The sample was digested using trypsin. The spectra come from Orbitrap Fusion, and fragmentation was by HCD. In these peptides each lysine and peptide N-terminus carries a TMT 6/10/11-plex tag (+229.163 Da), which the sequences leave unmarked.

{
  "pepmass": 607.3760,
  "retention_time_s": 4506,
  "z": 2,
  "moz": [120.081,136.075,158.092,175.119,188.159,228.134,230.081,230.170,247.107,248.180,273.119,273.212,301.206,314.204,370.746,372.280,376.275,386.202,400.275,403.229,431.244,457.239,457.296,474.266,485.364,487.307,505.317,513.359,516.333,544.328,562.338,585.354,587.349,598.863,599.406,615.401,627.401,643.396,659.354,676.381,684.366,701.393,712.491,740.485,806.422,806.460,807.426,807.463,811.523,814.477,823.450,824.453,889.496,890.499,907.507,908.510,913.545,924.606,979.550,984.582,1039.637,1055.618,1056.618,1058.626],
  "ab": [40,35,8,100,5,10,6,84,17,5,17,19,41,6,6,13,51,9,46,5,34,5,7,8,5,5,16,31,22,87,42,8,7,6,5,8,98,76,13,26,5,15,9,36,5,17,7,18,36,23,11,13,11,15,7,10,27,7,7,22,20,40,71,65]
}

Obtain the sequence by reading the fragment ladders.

Precursor m/z 607.3760, charge 2+, neutral mass 1212.737 Da.

y series, C-terminal end first, starting from the mass of water plus a proton (19.018):
y1 175.119: +156.101 = R
y3 403.229: +228.110 = a gap that may be D + L/I, or E + V, or M + P (this step gives no order)
y4 474.266: +71.037 = A
y5 587.349: +113.083 = L/I
y6 701.393: +114.044 = N
y7 814.477: +113.084 = L/I
y8 913.545: +99.068 = V
Taking the last y ion from MH+ leaves 300.20 = A with the terminal +229.16

For the b series, read from the N-terminus and start from a proton (1.007):
b1 301.206: +300.199 = A with the terminal +229.16
b2 400.275: +99.069 = V
b3 513.359: +113.084 = L/I
b4 627.401: +114.042 = N
b5 740.485: +113.084 = L/I
b6 811.523: +71.038 = A
b7 924.606: +113.083 = L/I
b8 1039.637: +115.031 = D
MH+ minus water minus the last b ion: 156.10 = R

The peptide that matches is AVINIALDR, with a calculated mass of 1212.739 Da. Caveat: nothing in these steps tells L from I.

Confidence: 99%
Peak labels:
| m/z | ion |
|---|---|
| 175.12 | y1 +R |
| 403.23 | y3 +LD |
| 474.27 | y4 +A |
| 587.35 | y5 +I |
| 701.39 | y6 +N |
| 814.48 | y7 +I |
| 913.55 | y8 +V |
| 301.21 | b1 +A |
| 400.28 | b2 +V |
| 513.36 | b3 +I |
| 627.40 | b4 +N |
| 740.49 | b5 +I |
| 811.52 | b6 +A |
| 924.61 | b7 +L |
| 1039.64 | b8 +D |
| 158.09 | y1-NH3 |
| 273.12 | y2-NH3 |
| 386.20 | y3-NH3 |
| 457.24 | y4-NH3 |
| 684.37 | y6-NH3 |
| 273.21 | a1 |
| 372.28 | a2 |
| 485.36 | a3 |
| 599.41 | a4 |
| 712.49 | a5 |
| 598.86 | precursor-NH3(2+) |
| 230.17 | intact tag |